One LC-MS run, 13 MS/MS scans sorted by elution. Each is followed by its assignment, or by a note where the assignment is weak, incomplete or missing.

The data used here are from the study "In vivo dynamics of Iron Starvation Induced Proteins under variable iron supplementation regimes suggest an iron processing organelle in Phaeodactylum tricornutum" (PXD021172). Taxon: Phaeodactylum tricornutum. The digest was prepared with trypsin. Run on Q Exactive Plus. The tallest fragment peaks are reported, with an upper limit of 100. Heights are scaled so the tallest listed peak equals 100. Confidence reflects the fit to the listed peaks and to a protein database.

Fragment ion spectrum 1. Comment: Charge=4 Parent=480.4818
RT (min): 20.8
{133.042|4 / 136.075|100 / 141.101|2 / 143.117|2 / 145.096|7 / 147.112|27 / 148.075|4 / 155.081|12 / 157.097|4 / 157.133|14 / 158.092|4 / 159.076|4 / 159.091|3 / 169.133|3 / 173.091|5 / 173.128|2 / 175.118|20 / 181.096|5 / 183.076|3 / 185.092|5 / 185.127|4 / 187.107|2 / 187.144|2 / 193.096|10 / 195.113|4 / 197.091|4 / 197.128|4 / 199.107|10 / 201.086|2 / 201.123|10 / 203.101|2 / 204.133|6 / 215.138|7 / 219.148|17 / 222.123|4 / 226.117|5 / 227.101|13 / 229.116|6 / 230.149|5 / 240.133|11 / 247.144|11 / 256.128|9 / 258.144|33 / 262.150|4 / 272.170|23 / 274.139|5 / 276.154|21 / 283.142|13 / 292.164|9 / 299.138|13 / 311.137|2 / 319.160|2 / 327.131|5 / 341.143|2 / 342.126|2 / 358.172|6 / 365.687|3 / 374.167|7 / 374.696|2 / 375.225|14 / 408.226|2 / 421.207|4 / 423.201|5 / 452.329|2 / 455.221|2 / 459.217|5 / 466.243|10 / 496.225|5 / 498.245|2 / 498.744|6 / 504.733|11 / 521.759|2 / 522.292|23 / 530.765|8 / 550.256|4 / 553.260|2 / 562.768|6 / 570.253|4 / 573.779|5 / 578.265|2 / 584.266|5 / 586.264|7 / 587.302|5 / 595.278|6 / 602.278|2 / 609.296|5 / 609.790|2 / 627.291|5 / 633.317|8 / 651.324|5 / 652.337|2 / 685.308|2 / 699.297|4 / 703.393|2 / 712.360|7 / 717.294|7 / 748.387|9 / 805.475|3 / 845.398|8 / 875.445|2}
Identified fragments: none made
Candidate: no confident match

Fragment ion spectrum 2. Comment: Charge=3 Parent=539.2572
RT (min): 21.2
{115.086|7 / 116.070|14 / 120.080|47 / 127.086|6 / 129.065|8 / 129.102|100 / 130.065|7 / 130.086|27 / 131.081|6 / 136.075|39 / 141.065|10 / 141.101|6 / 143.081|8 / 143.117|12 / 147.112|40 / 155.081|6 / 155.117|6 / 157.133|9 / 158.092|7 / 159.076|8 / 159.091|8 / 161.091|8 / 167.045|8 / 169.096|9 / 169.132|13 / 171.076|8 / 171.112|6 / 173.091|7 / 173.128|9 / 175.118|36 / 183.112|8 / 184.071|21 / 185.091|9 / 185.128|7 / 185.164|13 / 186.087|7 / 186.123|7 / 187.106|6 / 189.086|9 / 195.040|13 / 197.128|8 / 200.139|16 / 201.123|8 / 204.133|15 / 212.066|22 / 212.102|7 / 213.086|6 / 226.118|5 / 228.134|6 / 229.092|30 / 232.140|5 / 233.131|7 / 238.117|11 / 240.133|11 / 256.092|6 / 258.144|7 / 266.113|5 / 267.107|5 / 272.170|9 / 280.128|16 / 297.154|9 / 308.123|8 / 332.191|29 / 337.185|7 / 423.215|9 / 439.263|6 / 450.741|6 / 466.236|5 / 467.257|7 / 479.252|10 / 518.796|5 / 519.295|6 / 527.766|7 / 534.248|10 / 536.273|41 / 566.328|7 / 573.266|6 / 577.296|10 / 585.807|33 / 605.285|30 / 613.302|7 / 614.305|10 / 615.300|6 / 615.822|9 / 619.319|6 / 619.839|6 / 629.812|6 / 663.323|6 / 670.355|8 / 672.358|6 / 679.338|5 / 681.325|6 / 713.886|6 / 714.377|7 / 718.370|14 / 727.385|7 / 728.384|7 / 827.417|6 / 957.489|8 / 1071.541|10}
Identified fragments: none made
Candidate: unknown

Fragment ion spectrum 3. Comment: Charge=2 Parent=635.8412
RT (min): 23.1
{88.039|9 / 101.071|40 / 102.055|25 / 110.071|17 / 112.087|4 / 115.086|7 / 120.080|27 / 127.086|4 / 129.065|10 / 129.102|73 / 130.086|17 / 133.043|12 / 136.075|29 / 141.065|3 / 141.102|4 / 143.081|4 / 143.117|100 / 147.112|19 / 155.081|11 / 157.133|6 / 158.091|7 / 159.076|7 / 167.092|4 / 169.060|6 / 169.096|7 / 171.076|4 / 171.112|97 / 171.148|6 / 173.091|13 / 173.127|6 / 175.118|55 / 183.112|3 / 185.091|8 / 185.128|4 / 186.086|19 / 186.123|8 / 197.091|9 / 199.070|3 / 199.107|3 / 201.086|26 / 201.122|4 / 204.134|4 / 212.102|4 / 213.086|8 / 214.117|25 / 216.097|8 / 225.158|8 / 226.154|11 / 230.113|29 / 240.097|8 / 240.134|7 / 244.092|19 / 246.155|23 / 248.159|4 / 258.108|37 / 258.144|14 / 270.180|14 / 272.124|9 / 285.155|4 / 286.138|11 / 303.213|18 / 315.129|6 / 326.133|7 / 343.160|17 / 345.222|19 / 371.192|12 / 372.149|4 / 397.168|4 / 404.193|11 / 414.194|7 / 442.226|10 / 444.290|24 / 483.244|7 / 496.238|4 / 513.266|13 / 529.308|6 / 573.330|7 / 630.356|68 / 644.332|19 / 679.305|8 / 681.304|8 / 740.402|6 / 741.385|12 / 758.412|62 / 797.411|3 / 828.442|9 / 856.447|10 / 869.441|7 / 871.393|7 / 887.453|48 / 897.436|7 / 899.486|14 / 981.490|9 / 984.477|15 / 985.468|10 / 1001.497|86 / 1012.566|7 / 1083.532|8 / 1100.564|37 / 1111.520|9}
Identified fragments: none made
Candidate: unidentified

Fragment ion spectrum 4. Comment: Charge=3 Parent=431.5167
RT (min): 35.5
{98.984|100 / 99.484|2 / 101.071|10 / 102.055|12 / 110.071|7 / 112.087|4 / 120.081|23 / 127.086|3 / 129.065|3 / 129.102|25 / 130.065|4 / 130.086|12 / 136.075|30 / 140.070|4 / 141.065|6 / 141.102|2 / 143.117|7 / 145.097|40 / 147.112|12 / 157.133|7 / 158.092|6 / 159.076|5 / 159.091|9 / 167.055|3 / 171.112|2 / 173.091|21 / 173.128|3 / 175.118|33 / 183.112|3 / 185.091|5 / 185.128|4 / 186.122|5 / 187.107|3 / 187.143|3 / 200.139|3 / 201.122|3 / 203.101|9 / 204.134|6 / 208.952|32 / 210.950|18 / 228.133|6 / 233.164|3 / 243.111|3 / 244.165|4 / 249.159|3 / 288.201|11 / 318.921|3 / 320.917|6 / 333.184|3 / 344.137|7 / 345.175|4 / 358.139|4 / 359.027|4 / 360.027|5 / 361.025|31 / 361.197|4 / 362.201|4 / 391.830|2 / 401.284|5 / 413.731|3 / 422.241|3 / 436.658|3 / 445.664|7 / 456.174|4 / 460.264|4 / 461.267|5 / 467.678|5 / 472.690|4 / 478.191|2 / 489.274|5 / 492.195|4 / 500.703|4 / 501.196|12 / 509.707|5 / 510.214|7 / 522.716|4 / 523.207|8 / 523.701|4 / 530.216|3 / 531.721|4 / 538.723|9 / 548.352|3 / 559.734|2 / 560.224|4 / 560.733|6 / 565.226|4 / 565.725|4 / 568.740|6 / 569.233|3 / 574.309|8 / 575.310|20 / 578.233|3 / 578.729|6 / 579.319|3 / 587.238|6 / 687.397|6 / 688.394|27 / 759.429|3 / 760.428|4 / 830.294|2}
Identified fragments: none made
Candidate: unidentified

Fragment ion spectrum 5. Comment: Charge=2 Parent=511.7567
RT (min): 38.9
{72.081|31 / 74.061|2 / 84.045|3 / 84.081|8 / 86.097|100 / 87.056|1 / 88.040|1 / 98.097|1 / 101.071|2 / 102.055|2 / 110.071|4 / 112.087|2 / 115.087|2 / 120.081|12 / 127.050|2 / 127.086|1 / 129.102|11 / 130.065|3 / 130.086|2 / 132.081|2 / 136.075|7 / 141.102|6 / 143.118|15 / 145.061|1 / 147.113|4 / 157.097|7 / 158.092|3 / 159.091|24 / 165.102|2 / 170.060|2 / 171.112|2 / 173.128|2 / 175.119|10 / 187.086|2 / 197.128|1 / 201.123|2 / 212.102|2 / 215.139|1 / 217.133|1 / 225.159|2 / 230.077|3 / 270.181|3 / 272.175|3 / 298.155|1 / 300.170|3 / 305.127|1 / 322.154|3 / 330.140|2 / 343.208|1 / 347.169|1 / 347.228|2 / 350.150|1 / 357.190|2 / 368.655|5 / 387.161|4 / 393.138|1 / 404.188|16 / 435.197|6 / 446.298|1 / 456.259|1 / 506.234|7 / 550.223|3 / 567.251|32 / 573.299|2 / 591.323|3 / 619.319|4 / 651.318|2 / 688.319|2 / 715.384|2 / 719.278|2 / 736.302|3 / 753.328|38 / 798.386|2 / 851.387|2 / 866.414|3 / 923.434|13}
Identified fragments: none made
Candidate: no reliable match

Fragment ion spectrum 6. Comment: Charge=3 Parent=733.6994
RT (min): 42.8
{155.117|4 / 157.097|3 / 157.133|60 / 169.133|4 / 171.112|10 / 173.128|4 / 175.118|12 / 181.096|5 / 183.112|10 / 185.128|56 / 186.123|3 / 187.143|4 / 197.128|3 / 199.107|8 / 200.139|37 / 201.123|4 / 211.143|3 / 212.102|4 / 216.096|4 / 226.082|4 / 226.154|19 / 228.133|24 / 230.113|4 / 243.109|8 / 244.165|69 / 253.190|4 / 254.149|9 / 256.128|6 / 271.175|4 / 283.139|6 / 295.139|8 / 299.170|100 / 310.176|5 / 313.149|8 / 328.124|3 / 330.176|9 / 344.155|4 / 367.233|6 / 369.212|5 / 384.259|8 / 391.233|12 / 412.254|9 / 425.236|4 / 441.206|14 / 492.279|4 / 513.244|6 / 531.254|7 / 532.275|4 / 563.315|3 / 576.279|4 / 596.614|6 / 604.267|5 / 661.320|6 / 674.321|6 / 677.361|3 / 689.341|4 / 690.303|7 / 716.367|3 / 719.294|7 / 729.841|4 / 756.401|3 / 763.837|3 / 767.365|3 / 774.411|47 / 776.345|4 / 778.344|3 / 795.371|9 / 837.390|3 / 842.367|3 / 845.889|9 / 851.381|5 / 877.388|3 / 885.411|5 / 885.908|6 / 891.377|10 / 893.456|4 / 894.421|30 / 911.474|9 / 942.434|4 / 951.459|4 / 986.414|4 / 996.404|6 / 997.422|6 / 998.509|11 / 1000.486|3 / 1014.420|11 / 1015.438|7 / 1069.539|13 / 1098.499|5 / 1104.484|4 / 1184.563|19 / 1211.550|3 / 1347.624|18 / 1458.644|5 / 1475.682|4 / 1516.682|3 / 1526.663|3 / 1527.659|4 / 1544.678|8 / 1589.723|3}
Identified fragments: none made
Candidate: no confident match

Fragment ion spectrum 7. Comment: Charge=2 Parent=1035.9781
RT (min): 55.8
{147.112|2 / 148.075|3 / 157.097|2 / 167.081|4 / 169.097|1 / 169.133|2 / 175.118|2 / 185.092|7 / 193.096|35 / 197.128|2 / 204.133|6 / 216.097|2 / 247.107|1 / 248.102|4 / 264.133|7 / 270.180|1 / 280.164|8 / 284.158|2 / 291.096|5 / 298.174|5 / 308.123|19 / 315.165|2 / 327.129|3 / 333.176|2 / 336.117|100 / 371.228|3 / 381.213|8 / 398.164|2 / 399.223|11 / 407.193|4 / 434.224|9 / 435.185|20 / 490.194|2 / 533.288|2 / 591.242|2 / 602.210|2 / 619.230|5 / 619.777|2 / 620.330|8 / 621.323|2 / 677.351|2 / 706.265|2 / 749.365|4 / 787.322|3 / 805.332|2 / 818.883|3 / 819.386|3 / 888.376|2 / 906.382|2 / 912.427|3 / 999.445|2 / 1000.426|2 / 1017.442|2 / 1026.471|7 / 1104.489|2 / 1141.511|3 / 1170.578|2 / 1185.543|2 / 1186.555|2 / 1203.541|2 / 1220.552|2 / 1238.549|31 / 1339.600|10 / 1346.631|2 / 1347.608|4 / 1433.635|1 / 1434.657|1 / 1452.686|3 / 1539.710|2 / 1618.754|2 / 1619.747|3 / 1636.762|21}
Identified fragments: none made
Candidate: unknown

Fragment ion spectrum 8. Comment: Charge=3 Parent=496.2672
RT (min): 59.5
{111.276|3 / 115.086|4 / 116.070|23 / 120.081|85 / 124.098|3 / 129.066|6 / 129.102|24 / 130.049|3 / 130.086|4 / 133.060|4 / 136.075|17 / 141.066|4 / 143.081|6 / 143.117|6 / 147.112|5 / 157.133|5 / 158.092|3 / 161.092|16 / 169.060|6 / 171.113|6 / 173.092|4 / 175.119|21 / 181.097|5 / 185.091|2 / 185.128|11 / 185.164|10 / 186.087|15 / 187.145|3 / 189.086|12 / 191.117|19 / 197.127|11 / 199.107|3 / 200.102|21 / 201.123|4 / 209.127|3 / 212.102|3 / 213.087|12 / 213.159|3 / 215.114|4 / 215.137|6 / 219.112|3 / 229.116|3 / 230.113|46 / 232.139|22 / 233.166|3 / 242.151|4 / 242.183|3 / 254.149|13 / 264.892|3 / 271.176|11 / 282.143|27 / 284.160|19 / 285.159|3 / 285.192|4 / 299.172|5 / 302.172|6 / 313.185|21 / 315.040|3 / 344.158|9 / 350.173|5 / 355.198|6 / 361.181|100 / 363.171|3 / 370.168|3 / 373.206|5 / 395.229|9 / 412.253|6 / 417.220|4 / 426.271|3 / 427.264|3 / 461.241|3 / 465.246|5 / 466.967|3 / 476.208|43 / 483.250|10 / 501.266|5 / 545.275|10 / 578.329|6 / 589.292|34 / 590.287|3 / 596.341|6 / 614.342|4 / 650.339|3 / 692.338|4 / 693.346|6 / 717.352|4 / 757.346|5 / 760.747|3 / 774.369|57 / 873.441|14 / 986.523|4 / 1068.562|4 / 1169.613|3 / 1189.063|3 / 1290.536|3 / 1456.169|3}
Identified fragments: {"158.092": "y1-NH3+", "175.119": "y1+", "181.097": "y3++", "212.102": "int. ATG-H2O", "230.113": "int. ATG", "242.151": "b2+", "344.158": "y3-NH3+", "350.173": "y7-H2O++", "361.181": "y3+", "395.229": "b4-NH3+", "412.253": "b4+", "476.208": "y4+", "717.352": "y7+"}
Candidate: QLVATGSIIGADADR 75%; or anything else 25%

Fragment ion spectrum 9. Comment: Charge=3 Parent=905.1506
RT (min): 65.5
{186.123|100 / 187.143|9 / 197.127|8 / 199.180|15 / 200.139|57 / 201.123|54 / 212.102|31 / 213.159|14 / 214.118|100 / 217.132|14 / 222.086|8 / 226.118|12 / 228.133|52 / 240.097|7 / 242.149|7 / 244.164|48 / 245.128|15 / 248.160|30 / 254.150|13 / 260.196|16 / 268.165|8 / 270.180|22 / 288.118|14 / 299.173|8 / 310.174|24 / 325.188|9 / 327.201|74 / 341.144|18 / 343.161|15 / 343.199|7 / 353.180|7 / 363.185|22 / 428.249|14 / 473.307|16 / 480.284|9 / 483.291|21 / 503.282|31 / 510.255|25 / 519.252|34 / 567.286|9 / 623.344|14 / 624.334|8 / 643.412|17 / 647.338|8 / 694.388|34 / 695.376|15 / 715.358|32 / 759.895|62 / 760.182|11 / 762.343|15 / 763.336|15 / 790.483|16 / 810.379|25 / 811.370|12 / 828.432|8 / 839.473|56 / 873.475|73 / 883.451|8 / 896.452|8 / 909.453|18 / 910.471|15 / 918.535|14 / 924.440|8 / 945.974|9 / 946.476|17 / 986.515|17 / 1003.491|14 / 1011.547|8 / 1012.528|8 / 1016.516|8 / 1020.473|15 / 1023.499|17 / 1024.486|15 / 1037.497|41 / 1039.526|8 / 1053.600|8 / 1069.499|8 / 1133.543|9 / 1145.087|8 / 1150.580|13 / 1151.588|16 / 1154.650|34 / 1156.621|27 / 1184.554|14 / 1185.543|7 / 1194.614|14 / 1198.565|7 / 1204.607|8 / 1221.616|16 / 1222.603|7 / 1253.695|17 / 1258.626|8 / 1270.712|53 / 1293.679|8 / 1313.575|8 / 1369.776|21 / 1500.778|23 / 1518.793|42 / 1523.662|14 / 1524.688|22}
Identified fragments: none made
Candidate: none found

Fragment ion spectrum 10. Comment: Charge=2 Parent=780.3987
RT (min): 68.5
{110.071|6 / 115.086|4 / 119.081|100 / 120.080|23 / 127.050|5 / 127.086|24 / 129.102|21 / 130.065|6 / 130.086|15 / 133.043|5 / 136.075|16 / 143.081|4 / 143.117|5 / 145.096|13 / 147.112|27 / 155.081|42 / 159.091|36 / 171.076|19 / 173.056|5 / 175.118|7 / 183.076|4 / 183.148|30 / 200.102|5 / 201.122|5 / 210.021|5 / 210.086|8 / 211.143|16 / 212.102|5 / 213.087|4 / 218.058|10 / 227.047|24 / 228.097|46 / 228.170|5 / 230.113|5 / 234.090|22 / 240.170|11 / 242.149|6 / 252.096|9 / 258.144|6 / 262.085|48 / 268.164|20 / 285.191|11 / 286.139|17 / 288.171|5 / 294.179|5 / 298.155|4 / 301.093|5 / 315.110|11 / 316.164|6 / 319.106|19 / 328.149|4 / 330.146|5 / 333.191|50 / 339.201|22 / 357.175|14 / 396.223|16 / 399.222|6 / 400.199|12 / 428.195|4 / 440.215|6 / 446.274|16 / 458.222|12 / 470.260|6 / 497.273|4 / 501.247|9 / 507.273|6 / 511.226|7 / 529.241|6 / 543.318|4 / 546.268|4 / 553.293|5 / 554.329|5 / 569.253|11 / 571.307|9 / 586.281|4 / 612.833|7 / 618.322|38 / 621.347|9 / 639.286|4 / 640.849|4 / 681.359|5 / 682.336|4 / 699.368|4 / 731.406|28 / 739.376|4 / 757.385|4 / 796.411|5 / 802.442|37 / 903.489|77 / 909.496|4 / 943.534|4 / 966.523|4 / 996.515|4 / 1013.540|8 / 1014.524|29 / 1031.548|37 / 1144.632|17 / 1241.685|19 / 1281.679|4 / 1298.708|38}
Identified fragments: none made
Candidate: unidentified

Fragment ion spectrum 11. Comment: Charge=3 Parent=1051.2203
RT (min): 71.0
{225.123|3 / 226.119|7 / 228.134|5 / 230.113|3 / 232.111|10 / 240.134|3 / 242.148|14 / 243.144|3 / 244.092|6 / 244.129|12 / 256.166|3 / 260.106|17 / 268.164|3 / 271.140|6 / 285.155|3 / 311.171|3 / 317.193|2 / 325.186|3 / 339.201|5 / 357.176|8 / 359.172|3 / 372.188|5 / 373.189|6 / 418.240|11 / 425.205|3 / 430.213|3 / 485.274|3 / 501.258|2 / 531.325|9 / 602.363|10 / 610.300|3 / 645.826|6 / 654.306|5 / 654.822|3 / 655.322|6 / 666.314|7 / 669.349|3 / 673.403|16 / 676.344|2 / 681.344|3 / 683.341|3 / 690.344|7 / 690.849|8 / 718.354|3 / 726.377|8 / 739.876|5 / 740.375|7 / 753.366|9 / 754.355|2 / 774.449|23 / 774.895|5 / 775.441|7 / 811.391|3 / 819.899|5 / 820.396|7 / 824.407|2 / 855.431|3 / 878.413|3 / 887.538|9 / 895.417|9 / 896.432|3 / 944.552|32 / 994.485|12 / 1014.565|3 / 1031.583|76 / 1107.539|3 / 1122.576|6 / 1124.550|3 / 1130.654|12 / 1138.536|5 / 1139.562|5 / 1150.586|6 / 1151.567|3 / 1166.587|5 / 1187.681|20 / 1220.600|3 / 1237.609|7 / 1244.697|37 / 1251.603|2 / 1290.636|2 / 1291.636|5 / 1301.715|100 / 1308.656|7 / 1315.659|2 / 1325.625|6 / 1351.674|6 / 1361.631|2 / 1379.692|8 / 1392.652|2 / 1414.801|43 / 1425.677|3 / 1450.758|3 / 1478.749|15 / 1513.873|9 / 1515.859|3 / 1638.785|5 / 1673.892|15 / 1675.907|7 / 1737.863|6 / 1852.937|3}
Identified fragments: none made
Candidate: unknown

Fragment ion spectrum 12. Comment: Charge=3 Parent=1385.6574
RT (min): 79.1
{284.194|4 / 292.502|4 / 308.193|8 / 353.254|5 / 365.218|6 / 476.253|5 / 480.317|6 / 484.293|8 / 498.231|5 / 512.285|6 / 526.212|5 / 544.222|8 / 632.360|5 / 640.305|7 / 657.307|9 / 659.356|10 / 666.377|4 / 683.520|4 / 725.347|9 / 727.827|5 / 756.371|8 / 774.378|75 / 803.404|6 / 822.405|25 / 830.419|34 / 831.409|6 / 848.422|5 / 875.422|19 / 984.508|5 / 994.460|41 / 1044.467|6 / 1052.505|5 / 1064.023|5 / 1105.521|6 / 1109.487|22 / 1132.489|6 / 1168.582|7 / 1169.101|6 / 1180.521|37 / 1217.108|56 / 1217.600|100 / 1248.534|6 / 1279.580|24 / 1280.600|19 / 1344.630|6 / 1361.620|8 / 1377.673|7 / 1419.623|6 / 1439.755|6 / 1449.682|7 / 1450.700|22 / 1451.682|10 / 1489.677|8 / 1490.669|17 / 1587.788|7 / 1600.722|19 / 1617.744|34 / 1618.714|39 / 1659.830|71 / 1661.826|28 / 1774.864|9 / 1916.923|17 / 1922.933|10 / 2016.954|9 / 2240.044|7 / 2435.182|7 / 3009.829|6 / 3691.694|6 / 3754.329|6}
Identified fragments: none made
Candidate: not identified

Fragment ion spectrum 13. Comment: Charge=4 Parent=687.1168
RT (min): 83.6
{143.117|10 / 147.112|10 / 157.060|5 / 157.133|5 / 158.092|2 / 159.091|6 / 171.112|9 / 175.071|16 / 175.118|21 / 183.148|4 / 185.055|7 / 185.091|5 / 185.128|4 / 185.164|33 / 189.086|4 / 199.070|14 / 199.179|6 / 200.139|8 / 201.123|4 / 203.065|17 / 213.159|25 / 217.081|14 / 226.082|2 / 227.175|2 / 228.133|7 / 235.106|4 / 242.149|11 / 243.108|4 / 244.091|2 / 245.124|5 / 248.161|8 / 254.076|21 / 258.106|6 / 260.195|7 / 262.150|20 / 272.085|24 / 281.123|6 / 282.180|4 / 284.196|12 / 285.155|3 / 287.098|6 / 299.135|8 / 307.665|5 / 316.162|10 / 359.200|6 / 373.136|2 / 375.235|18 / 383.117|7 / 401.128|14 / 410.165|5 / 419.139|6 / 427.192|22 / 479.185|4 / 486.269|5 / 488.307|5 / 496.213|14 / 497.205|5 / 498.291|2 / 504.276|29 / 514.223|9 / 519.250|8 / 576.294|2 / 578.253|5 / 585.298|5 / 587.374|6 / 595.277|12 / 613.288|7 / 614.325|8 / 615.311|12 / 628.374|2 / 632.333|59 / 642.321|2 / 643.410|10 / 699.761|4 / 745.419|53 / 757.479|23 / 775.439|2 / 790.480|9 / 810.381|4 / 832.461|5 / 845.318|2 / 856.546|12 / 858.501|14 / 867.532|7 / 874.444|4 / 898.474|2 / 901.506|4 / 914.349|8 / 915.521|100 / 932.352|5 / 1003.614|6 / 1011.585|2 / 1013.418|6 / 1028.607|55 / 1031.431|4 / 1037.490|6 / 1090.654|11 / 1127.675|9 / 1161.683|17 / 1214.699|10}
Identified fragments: none made
Candidate: no reliable match